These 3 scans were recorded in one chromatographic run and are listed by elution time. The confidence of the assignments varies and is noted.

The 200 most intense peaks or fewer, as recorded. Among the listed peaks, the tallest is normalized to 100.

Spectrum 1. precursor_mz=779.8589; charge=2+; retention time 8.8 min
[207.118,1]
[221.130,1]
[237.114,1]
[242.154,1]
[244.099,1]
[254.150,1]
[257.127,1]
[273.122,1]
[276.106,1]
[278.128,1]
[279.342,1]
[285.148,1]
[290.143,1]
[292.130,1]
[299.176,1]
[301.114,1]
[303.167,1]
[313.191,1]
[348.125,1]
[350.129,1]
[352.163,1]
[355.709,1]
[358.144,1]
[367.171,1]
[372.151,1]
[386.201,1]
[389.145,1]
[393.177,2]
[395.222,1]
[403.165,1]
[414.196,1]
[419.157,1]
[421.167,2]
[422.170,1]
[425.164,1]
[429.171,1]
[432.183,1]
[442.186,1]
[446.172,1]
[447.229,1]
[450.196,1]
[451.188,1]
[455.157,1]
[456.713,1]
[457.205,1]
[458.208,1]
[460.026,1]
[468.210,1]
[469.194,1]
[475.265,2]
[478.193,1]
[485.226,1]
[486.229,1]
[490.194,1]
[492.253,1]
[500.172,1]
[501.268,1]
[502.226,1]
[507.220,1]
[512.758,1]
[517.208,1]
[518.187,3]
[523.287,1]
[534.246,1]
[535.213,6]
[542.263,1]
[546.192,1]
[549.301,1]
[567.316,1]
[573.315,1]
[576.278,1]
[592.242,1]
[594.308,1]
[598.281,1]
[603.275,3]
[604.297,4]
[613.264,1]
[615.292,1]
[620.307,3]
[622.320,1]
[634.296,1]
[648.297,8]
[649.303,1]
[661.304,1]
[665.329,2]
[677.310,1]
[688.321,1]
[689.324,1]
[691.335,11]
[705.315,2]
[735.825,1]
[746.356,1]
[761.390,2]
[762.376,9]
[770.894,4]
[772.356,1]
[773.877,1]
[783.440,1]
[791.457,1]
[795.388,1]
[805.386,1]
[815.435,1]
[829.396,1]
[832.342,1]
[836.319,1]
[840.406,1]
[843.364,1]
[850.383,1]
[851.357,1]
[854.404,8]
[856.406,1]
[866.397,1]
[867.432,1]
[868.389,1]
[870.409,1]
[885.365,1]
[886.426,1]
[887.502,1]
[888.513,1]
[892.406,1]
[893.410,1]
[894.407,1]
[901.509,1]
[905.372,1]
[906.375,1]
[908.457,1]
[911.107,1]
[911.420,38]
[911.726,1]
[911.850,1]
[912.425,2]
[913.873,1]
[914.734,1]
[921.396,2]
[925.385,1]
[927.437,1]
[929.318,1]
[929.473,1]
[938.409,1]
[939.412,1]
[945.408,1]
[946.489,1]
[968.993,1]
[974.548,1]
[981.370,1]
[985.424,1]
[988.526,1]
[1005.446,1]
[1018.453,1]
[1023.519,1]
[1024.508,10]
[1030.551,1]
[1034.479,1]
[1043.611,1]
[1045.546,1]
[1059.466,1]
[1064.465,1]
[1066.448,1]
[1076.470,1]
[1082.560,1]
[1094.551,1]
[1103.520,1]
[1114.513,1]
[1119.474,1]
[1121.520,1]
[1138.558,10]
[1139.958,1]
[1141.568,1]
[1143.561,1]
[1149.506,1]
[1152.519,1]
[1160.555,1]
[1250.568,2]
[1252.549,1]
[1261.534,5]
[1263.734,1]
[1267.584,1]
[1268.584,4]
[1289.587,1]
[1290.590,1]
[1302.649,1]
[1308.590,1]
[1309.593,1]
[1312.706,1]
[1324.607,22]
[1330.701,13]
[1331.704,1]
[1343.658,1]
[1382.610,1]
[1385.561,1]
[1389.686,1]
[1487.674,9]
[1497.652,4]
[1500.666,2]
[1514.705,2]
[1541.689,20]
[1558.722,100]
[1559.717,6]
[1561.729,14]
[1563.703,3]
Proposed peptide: AYGENIGYSEK(cam)DR
Conf.: 0.65
Runners-up: AYGENIGYSEKD(cam)R (prob. 0.05)
The fragments leave the site open.
Identified fragments, taking the likeliest candidate: 273.12 y2-17, 290.14 y2, 292.13 b3, 301.11 internal-GEN, 393.18 a4, 403.17 b4-18, 414.20 internal-GENI, 421.17 b4, 422.17 b4 13C, 475.27 y3, 507.22 a5, 512.76 y8^2+, 517.21 b5-18, 518.19 b5-17, 535.21 b5, 604.30 y4, 620.31 a6, 634.30 y10^2+, 648.30 b6, 649.30 b6 13C, 691.34 y5, 705.32 b7, 735.83 y12-17^2+, 850.38 b8-18, 851.36 b8-17, 854.40 y6, 868.39 b8, 893.41 y7-18, 894.41 y7-18 13C, 911.42 y7, 912.43 y7 13C, 1024.51 y8, 1066.45 b10-18, 1121.52 y9-17, 1138.56 y9, 1250.57 y10-17, 1252.55 b11-17, 1267.58 y10, 1324.61 y11, 1487.67 y12

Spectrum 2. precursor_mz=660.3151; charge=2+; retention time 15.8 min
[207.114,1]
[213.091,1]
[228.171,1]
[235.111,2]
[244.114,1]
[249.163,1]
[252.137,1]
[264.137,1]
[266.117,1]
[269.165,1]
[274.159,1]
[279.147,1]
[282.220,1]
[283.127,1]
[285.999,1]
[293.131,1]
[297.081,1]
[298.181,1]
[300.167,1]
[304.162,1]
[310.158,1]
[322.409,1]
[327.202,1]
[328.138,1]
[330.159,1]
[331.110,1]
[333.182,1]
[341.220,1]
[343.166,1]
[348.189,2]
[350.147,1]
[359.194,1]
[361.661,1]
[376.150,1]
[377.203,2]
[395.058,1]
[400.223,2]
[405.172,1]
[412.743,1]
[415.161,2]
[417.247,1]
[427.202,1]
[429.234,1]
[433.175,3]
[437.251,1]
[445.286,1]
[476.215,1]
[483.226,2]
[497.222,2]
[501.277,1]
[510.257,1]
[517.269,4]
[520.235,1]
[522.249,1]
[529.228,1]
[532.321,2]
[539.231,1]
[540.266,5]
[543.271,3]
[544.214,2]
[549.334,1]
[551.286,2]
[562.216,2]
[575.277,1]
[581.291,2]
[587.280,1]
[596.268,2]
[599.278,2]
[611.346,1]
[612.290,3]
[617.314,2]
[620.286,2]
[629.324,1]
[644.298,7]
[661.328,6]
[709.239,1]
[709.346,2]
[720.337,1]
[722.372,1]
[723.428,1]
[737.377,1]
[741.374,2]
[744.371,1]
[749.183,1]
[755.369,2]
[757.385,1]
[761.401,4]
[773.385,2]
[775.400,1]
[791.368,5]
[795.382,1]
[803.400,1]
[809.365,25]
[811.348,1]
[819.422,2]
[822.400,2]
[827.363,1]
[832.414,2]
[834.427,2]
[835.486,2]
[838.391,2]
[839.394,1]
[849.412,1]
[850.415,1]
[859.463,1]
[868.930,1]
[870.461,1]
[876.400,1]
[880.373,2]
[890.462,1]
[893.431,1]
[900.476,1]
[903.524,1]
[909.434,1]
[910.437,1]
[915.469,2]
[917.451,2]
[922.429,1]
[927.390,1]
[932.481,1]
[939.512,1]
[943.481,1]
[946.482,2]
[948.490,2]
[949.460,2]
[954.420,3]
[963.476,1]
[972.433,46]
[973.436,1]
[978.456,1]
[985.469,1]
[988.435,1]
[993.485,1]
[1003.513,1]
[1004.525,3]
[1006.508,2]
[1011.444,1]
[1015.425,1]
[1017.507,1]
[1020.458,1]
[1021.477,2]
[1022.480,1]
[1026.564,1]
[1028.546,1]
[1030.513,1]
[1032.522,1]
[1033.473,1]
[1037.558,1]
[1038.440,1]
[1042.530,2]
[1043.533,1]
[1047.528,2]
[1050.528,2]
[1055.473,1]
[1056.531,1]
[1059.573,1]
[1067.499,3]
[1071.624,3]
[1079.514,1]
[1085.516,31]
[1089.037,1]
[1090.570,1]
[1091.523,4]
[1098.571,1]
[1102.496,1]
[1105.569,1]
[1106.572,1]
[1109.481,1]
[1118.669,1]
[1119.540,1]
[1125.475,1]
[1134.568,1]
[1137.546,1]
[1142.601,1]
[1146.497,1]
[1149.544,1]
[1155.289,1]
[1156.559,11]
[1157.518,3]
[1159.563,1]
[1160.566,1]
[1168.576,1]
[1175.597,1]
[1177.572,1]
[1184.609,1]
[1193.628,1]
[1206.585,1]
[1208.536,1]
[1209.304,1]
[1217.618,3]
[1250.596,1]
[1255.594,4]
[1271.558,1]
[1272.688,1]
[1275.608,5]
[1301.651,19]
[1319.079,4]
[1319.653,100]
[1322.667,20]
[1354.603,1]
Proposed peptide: YALYD(-h2o)ATYETK
Conf.: 0.45
Runners-up: YALYDAT(-h2o)YETK (prob. 0.40)
The fragments leave the site open.
Identified fragments, taking the likeliest candidate: 207.11 a2, 235.11 b2, 348.19 b3, 359.19 y3-18, 377.20 y3, 433.18 internal-YD(-h2o)AT, 522.25 y4-18, 540.27 y4, 543.27 y9^2+, 791.37 y7-18, 809.37 y7, 954.42 y8-18, 972.43 y8, 973.44 y8 13C, 1067.50 y9-18, 1085.52 y9, 1156.56 y10

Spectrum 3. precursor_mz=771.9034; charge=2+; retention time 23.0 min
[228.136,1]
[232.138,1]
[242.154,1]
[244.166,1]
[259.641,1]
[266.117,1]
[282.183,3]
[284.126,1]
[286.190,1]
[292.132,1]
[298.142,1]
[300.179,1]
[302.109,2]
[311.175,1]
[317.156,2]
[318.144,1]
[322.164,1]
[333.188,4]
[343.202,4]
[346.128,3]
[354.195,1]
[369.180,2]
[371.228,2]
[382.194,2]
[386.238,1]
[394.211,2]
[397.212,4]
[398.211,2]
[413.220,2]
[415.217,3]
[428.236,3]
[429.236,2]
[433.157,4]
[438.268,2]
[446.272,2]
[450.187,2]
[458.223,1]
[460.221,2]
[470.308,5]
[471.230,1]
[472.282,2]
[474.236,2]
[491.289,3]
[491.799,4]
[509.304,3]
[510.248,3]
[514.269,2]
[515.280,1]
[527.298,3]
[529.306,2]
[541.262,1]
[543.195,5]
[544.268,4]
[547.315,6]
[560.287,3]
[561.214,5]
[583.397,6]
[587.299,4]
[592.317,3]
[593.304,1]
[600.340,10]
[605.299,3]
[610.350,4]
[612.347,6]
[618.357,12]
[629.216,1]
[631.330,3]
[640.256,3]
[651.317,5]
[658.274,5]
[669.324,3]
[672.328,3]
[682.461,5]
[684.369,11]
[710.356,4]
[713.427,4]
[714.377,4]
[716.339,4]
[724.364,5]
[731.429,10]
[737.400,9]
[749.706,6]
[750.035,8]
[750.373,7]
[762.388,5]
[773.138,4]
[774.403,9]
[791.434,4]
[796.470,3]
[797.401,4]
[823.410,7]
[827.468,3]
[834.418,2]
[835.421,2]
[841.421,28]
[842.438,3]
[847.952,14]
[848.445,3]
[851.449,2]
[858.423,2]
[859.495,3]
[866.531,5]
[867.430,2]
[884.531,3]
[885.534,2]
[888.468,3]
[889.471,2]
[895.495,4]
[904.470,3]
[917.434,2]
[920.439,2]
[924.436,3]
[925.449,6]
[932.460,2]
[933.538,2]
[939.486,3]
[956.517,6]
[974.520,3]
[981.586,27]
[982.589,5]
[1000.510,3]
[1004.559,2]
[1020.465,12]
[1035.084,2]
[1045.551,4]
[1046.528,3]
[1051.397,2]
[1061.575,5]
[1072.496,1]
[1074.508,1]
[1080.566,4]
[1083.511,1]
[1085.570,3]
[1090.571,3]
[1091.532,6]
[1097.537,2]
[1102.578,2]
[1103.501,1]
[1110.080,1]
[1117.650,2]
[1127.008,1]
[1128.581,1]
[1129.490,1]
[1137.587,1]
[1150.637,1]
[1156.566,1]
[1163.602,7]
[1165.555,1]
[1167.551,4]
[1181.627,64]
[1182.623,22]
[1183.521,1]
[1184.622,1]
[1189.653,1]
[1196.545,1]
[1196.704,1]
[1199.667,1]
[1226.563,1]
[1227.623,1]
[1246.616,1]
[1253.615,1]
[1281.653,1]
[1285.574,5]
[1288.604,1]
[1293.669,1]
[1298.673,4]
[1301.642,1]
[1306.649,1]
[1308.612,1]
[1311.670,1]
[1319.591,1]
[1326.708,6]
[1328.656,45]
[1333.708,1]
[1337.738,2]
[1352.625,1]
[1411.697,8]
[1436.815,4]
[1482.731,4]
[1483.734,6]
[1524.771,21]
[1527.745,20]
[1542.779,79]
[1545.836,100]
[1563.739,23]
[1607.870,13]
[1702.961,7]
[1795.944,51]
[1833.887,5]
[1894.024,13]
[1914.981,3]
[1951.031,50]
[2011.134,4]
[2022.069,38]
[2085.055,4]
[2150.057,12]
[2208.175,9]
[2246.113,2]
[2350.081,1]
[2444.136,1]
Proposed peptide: VDFPQD(-h2o)QLATLTGR
Conf.: 0.40
Identified fragments: 232.14 y2, 333.19 y3, 446.27 y4, 529.31 y5-18, 547.32 y5, 600.34 y6-18, 618.36 y6, 713.43 y7-18, 731.43 y7, 859.50 y8, 925.45 b8, 939.49 y9-17, 956.52 y9, 1097.54 b10, 1163.60 y11-18, 1181.63 y11, 1182.62 y11 13C, 1293.67 b12-18, 1311.67 b12

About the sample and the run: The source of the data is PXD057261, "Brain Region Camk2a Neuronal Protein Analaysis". Biological source: Mus musculus. Brain tissue sonicated in urea/SDS lysis buffer, lipid and nucleic acid removal, pre-clearing, enrichment of azide-labelled proteins on DBCO agarose beads, digestion, desalting; nanoElute C18 25 cm, 32 min gradient, timsTOF Pro DDA-PASEF. Protease: trypsin. Instrument | timsTOF Pro.